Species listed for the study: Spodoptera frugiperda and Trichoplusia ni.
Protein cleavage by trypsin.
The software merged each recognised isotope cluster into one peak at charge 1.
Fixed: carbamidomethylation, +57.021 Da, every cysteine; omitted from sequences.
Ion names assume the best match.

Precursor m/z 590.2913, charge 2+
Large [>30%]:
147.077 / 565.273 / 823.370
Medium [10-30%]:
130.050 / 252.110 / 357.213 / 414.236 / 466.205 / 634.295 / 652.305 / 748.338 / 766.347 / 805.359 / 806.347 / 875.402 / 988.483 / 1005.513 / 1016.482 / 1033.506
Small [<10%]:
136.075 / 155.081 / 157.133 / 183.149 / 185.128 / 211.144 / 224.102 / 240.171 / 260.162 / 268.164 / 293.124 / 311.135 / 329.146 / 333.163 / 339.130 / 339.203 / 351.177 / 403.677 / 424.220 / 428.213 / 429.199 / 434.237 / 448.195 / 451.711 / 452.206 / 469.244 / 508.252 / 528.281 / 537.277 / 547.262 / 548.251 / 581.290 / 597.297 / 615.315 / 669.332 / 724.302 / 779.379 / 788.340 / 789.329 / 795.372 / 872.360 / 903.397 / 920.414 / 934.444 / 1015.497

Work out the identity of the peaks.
{"130.050": "y1-NH3", "147.077": "y1", "155.081": "internal-GP", "183.149": "internal-PL-CO", "211.144": "internal-PL", "252.110": "b2", "260.162": "y2", "268.164": "internal-GPL", "329.146": "internal-NVD", "339.203": "y3-H2O", "351.177": "b3", "357.213": "y3", "403.677": "b8-NH3^2", "414.236": "y4", "428.213": "internal-NVDV", "448.195": "b4-H2O", "451.711": "b9-H2O^2", "452.206": "b9-NH3^2", "466.205": "b4", "508.252": "b10-H2O^2", "528.281": "y5", "537.277": "a5", "547.262": "b5-H2O", "548.251": "b5-NH3", "565.273": "b5", "581.290": "precursor-H2O^2", "597.297": "y6-H2O", "615.315": "y6", "634.295": "b6-H2O", "652.305": "b6", "748.338": "b7-H2O", "766.347": "b7", "795.372": "a8", "805.359": "b8-H2O", "806.347": "b8-NH3", "823.370": "b8", "903.397": "b9-NH3", "1005.513": "a10", "1015.497": "b10-H2O", "1016.482": "b10-NH3", "1033.506": "b10"}

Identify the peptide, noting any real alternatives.
HNVDVSNGPLQ [firm]

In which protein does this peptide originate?
Ribosome-binding protein 1-like isoform X1 (LOC113504836, A0A7E5WSG9, Trichoplusia ni), residues 928 to 938.

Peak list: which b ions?
b2, b3, b4, b5, b6, b7, b8 and b10.